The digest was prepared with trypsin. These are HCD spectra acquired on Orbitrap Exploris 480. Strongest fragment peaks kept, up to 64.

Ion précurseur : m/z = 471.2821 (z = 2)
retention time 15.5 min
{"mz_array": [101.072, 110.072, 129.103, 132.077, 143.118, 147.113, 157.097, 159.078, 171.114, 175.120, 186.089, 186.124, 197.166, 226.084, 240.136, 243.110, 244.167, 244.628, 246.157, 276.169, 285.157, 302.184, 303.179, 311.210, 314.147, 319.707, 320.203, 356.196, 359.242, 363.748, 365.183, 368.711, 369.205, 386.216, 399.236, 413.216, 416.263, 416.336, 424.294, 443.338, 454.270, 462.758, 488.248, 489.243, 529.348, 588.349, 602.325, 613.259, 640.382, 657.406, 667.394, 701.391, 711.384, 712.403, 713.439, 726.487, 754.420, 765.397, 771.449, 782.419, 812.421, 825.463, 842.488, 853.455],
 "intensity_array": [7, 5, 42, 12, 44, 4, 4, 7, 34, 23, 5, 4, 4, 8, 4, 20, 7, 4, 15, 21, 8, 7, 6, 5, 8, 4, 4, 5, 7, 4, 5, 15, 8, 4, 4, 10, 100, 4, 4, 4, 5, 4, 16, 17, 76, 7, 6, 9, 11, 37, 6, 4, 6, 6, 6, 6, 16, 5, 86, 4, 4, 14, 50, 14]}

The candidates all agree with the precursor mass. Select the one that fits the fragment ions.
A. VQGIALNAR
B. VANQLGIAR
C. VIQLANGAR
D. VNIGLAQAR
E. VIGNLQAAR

Candidate B. Tally of matched b and y ions: 5 for A, 11 for B, 5 for C, 3 for D and 3 for E.

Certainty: 0.99
Peak annotations:
101.072 Q immonium
143.118 a2
171.114 b2
175.120 y1
186.089 internal-AN
243.110 internal-NQ
246.157 y2
285.157 b3
314.147 internal-ANQ
356.196 internal-NQL
359.242 y3
399.236 y4-NH3
413.216 b4
416.263 y4
529.348 y5
640.382 y6-NH3
657.406 y6
754.420 y7-NH3
771.449 y7
825.463 y8-NH3
842.488 y8